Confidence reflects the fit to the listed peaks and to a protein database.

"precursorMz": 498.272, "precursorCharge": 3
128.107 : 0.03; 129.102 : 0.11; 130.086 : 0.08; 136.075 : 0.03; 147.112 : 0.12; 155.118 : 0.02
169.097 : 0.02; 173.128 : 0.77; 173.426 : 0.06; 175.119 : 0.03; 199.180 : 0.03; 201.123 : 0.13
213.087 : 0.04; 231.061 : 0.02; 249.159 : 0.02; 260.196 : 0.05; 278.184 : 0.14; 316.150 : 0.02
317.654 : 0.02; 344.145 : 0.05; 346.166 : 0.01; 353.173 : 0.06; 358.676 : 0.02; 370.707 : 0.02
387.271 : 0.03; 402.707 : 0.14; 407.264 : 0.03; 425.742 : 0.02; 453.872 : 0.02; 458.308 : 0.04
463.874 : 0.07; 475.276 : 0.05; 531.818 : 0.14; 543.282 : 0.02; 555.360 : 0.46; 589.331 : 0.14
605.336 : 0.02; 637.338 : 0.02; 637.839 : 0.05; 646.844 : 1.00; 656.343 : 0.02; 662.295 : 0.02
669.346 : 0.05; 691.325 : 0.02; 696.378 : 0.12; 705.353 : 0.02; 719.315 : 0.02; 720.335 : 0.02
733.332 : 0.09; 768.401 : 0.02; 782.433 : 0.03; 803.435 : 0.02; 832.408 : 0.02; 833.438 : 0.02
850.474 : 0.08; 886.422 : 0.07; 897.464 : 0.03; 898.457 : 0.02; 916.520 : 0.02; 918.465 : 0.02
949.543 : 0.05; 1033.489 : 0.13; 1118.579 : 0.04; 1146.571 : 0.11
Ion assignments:
m/z 129.102: y1-H2O
m/z 130.086: y1-NH3
m/z 147.112: y1
m/z 173.128: a2
m/z 201.123: b2
m/z 231.061: int DD
m/z 260.196: y2
m/z 316.150: b3
m/z 344.145: int DDL
m/z 407.264: y3
m/z 425.742: y7^2
m/z 475.276: y8^2
m/z 531.818: y9^2
m/z 589.331: y10^2
m/z 637.839: y11-H2O^2
m/z 646.844: y11^2
m/z 696.378: y12^2
m/z 850.474: y7
m/z 949.543: y8
Leading candidate: TVDDLVGRTEFLK
Conf.: confident, 99%
Also possible: n/a
Mods: none | Elemental formula: C66H109N17O22 | Monoisotopic mass: 1491.7933 Da | Bonds covered: 9 of 12 | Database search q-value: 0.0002 | Source protein: Glutamate synthase (Ferredoxin) (gltB, A0A3E2VDB1) | Position in protein: 1174-1186 | Protein's organism: Enterocloster citroniae | Observed mass: 1491.794 Da | Residues whose order the peaks leave open: G7-E10

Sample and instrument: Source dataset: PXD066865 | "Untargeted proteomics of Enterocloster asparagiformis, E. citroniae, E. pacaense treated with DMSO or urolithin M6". Sample conditions: material: cell lysate; treatment: vehicle (DMSO); time: 4 h. Enzyme used for proteolysis: trypsin. Measurements were performed with Orbitrap Fusion as the instrument.